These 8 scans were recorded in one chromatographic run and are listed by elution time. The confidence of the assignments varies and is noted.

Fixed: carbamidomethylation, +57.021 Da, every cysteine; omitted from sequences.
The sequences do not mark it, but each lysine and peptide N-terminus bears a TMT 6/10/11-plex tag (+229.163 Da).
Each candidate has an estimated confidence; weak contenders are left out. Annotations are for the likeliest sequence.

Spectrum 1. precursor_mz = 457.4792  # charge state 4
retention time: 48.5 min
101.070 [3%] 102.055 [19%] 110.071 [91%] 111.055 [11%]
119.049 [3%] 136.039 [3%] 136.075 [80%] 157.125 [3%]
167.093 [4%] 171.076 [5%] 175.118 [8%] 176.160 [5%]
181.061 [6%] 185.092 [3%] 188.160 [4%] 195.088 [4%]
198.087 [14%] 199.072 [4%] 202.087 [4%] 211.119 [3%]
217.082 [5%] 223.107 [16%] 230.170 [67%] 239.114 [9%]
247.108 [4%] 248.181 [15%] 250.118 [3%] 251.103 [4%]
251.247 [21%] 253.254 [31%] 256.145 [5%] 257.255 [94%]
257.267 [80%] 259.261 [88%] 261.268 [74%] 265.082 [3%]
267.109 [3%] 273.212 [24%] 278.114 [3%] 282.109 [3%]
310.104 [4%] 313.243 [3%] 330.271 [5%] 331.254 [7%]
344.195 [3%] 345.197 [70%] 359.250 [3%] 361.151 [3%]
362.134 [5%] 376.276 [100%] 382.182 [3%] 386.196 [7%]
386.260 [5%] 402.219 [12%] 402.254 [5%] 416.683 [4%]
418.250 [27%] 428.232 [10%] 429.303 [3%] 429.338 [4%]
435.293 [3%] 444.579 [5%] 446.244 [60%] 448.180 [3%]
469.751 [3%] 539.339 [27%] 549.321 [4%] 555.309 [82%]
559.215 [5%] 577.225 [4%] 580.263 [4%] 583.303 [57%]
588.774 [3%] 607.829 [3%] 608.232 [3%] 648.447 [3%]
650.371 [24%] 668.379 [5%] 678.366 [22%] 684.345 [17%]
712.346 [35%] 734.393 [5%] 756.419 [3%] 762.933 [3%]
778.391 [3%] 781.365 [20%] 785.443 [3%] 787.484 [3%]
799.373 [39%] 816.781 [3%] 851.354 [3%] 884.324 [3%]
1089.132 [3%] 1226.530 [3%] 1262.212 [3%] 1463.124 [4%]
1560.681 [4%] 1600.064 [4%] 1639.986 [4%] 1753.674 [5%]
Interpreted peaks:
102.055 → imm. E
110.071 → imm. H
136.075 → imm. Y
199.072 → int ES-H2O
211.119 → int TH-CO
217.082 → int ES
230.170 → tag ion
239.114 → int TH
267.109 → int HE
345.197 → b1
359.250 → y1-NH3
361.151 → int CSL
376.276 → y1
418.250 → a2
428.232 → b2-H2O
446.244 → b2
539.339 → y2
555.309 → a3
580.263 → b8 2+
583.303 → b3
650.371 → y3-H2O
668.379 → y3
712.346 → b4
781.365 → b5-H2O
799.373 → b5
Candidate peptides:
  DTHESCSLEYK: 90%
Modifications: only the fixed ones | Explained intensity: 53% | Cleavages seen: 8 of 10 | Organism: Mytilus galloprovincialis

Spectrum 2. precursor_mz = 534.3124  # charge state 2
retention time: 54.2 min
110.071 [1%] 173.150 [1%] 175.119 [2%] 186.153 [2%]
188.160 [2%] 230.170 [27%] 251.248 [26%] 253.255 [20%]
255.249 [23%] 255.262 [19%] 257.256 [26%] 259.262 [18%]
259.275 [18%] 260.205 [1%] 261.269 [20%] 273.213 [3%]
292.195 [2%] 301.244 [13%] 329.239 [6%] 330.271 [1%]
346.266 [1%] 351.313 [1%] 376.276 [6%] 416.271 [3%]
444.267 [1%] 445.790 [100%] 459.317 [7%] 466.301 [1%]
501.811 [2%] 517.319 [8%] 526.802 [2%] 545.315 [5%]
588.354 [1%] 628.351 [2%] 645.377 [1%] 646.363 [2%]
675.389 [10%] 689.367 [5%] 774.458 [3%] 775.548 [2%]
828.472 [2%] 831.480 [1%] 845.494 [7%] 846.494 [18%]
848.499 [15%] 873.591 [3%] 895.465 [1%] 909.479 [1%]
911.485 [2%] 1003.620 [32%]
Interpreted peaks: no assignments
Candidate peptides: unassigned

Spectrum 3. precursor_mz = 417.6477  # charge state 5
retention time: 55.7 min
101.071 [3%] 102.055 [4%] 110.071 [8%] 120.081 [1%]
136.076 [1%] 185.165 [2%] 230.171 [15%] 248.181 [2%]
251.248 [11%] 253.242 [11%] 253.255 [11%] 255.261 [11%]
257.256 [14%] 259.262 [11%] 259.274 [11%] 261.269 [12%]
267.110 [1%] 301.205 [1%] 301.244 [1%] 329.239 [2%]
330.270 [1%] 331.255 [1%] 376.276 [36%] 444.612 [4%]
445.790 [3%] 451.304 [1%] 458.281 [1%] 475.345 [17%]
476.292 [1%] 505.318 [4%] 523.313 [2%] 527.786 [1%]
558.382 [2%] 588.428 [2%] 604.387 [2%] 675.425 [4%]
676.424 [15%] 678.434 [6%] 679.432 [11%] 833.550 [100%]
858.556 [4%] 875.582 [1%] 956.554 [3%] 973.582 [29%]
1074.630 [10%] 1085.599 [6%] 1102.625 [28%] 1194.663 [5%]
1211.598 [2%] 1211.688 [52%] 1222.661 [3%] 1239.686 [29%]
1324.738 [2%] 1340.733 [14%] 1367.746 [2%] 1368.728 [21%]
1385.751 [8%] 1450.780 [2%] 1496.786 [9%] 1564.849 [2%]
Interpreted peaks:
101.071 → imm. Q
102.055 → imm. E
110.071 → imm. H
230.171 → tag ion
376.276 → y1
475.345 → y2
588.428 → y3
858.556 → b3
956.554 → b4-NH3
973.582 → b4
1074.630 → a5
1085.599 → b5-NH3
1102.625 → b5
1211.688 → a6
1222.661 → b6-NH3
1239.686 → b6
1340.733 → a7
1368.728 → b7
1496.786 → b8
Candidate peptides:
  KRDDEHEQLVK: 99%
Modifications: only the fixed ones | Explained intensity: 51% | Cleavages seen: 8 of 10 | Organism: Mytilus galloprovincialis

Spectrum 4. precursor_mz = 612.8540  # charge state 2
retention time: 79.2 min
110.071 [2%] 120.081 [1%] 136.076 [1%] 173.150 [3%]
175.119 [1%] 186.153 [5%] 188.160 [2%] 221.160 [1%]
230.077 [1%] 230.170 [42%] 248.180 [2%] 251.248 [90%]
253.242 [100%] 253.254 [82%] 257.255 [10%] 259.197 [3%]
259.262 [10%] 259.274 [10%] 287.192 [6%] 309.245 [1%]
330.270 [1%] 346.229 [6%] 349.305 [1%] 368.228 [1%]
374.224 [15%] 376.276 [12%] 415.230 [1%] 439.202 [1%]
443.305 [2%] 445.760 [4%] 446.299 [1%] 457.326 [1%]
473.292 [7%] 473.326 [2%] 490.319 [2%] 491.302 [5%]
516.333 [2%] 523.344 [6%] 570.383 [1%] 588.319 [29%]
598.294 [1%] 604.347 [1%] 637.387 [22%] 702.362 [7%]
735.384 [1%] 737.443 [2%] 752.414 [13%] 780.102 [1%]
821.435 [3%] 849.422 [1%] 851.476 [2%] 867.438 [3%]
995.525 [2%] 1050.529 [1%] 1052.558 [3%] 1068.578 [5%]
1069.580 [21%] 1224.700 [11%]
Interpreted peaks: no assignments
Candidate peptides: unknown

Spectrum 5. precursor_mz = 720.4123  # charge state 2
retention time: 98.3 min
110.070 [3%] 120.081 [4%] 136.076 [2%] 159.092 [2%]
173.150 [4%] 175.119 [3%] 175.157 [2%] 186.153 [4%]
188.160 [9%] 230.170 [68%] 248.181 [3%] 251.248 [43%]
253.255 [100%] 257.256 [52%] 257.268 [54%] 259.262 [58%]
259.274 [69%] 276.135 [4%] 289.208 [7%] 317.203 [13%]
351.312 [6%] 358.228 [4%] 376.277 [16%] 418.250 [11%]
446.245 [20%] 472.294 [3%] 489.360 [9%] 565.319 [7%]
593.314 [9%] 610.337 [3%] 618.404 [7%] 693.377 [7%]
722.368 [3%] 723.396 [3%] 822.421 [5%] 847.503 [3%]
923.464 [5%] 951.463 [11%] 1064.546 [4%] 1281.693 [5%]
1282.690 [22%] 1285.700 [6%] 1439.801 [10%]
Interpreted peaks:
120.081 → imm. F
230.170 → tag ion
289.208 → a1
317.203 → b1
376.277 → y1
418.250 → a2
446.245 → b2
489.360 → y2
565.319 → a3
593.314 → b3
618.404 → y3
822.421 → b5
847.503 → y5
923.464 → a6
951.463 → b6
1064.546 → b7
Candidate peptides:
  SEFQTELK: 85%
  anything else: 15%
Modifications: only the fixed ones | Explained intensity: 29% | Cleavages seen: 6 of 7 | Organism: Mytilus galloprovincialis

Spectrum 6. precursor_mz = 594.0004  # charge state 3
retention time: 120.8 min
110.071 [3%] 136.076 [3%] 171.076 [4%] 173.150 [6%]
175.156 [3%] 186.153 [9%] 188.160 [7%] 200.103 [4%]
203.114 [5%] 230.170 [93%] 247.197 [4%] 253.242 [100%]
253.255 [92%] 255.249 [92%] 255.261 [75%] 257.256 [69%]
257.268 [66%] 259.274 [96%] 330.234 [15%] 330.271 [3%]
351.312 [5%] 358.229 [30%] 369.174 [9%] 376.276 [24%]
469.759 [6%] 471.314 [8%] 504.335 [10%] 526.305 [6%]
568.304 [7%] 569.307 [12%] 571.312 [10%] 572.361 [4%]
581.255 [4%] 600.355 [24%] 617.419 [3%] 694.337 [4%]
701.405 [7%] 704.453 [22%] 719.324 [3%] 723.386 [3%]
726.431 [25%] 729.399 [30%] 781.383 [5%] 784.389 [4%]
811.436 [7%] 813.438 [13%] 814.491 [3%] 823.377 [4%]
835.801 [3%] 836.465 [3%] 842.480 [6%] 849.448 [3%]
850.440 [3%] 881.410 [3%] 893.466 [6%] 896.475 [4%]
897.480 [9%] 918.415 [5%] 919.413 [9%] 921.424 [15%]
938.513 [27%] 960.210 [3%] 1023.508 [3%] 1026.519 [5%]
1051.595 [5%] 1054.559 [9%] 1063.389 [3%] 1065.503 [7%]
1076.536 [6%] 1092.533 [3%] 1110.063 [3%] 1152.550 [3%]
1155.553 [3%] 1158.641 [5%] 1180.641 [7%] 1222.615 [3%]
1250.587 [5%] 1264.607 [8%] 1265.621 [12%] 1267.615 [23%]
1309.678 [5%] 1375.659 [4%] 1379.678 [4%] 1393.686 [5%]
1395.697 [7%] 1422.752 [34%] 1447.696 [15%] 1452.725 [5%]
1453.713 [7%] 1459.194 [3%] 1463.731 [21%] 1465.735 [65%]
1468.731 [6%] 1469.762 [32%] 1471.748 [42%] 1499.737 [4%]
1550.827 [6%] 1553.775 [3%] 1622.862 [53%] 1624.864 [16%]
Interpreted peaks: no assignments
Candidate peptides: unidentified

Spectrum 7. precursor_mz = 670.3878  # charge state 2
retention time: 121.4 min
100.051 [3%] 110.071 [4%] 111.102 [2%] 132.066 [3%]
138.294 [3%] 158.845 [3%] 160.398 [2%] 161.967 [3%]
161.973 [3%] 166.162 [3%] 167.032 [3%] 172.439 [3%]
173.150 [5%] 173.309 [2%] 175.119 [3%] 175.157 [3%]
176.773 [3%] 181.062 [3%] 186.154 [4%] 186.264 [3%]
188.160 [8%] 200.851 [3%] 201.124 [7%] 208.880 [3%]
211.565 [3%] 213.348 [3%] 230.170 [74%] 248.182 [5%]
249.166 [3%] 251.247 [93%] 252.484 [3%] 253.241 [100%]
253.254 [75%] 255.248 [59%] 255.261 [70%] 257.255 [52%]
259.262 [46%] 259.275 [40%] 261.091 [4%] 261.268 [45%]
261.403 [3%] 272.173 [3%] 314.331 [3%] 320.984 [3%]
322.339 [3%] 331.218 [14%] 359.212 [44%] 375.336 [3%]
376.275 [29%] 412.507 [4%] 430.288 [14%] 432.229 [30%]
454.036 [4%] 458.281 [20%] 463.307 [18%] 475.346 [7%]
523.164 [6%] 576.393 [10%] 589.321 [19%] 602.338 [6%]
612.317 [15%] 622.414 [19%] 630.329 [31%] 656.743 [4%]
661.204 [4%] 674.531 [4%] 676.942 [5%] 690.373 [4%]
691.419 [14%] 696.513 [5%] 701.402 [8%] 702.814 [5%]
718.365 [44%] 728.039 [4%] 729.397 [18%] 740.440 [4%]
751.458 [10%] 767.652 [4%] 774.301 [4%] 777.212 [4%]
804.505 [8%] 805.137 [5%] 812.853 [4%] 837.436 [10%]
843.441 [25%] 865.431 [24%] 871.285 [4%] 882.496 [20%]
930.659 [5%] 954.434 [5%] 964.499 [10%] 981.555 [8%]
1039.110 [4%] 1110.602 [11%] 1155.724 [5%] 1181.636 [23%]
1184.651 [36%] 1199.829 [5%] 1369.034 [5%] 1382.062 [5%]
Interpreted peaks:
230.170 → tag ion
331.218 → a1
359.212 → b1
376.275 → y1
430.288 → a2
458.281 → b2
589.321 → b3
751.458 → y4
882.496 → y5
964.499 → b6
981.555 → y6
Candidate peptides:
  EVMDFLK: 30%
  anything else: 70%

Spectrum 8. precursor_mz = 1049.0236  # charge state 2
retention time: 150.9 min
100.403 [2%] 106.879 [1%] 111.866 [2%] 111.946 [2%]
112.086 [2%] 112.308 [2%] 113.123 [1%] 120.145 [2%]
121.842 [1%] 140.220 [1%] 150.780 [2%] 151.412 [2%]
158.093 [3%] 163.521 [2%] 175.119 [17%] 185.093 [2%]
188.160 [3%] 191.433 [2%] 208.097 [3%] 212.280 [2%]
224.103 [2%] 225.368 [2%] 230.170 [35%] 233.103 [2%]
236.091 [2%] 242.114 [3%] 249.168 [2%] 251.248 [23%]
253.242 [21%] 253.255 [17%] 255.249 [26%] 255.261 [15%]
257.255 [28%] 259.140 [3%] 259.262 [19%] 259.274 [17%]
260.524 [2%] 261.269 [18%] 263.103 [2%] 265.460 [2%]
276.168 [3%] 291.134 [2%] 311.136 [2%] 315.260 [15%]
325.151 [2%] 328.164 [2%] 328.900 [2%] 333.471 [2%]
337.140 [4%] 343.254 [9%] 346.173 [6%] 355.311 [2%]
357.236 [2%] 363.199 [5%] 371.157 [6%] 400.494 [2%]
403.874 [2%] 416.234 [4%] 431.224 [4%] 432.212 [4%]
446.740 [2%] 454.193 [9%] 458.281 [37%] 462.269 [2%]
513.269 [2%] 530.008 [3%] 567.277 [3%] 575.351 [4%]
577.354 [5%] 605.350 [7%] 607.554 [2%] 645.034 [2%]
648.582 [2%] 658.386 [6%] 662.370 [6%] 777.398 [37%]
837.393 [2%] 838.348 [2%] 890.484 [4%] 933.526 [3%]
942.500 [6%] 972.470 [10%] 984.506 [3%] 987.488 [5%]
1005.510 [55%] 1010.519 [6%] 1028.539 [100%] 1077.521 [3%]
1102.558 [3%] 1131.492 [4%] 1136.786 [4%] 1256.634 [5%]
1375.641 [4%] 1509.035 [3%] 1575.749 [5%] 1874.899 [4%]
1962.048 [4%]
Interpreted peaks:
112.086 → imm. R-NH3
158.093 → y1-NH3
175.119 → y1
224.103 → int PSG-H2O
230.170 → tag ion
242.114 → int PSG
259.140 → y2-NH3
276.168 → y2
315.260 → a1
343.254 → b1
346.173 → y3-NH3
363.199 → y3
371.157 → int PSGE
458.281 → b2
462.269 → y4
575.351 → y5
577.354 → a3
605.350 → b3
658.386 → y6-CH4SO
662.370 → b4
777.398 → b5
890.484 → b6
1005.510 → b7
1028.539 → y10-CH4SO
1102.558 → b8
Candidate peptides:
  LDFGDIDPSGEM[Oxidation]IVSTR: 99%
Modifications: oxidation on M12 | Explained intensity: 51% | Cleavages seen: 13 of 16 | Organism: Mytilus galloprovincialis

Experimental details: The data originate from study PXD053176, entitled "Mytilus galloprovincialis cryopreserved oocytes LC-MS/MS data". Species of origin: Mytilus galloprovincialis. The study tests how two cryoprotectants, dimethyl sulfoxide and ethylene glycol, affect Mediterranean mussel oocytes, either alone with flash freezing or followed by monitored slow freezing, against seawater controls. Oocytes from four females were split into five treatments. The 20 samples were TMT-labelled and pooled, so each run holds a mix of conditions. For digestion, trypsin was used. Instrument | LTQ Orbitrap Elite.